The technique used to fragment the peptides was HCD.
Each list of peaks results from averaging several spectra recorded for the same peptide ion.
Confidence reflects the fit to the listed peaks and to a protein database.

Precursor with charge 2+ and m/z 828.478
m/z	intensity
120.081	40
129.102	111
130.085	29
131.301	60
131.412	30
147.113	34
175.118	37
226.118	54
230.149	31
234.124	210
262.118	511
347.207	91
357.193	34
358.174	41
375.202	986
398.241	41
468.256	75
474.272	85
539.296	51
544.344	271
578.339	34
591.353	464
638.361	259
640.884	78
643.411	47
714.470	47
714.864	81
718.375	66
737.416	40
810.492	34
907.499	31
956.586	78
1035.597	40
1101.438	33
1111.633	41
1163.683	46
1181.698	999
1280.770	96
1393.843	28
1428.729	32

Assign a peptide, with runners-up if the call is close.
NFLVPQGK(+58.01)AVPATKK
ID confidence: 99%
Other possibilities: none close

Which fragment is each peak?
120.08 imm F
129.10 y1-H2O
130.09 y1-NH3
147.11 y1
226.12 PQ internal
230.15 TK internal
234.12 a2
262.12 b2
347.21 a3
357.19 b3-H2O
358.17 b3-NH3
375.20 b3
398.24 PATK internal
474.27 b4
544.34 y5
643.41 y6

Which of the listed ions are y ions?
y1, y5 and y6.

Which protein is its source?
Large ribosomal subunit protein bL9 (rplI, P0A7R1), residues 28 to 42.

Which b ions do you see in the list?
b2, b3 and b4.

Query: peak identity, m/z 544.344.
The peak at m/z 544.344 is assigned to y5, which represents the last 5 residues (PATKK), charge 1+.